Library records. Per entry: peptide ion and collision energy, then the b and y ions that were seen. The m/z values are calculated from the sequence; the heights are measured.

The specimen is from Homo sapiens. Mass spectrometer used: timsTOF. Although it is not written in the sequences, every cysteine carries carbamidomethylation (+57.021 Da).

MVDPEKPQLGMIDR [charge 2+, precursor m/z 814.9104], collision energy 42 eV
231.1162 4 b2
290.1459 7 y2
346.1431 12 b3
403.2299 7 y3
443.1959 7 b4
534.2704 5 y4
572.2385 13 b5
591.2919 20 y5
700.3334 14 b6
704.3760 19 y6
797.3862 5 b7
832.4346 9 y7
925.4448 2 b8
929.4873 100 y8
1038.5288 5 b9
1057.5823 11 y9
1095.5503 6 b10
1186.6249 9 y10
1226.5908 2 b11
1283.6776 3 y11
1398.7046 4 y12
1454.7018 9 b13

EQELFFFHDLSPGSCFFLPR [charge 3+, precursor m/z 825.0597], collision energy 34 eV
385.2558 73 y3
500.2351 55 b4
532.3242 82 y4
540.7684 59 y9++
584.2844 100 y10++
679.3926 16 y5
839.4233 42 y6
913.9378 57 y15++
926.4553 72 y7
987.4720 91 y16++
1080.5295 34 y9
1101.5037 26 b18++
1108.5353 70 y18++
1280.6456 9 y11
1393.6423 83 b11

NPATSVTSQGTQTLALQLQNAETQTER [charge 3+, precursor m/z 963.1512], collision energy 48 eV
405.2092 19 y3
533.2678 56 y4
570.2882 61 b6
634.3155 50 y5
659.3233 100 y11++
671.3359 43 b7
715.8654 59 y12++
758.3679 49 b8
763.3581 17 y6
834.3952 58 y7
948.4381 47 y8
1044.4956 66 b11
1076.4967 35 y9
1189.5808 26 y10
1317.6393 37 y11

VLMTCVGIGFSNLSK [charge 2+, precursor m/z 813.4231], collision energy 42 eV
213.1598 55 b2
344.2002 21 b3
347.2289 53 y3
445.2479 16 b4
461.2718 35 y4
548.3038 35 y5
605.2786 46 b5
695.3723 52 y6
704.3470 26 b6
752.3937 44 y7
761.3685 33 b7
865.4778 50 y8
874.4525 20 b8
922.4993 100 y9
1021.5677 26 y10
1181.5983 46 y11
1282.6460 5 y12
1413.6865 17 y13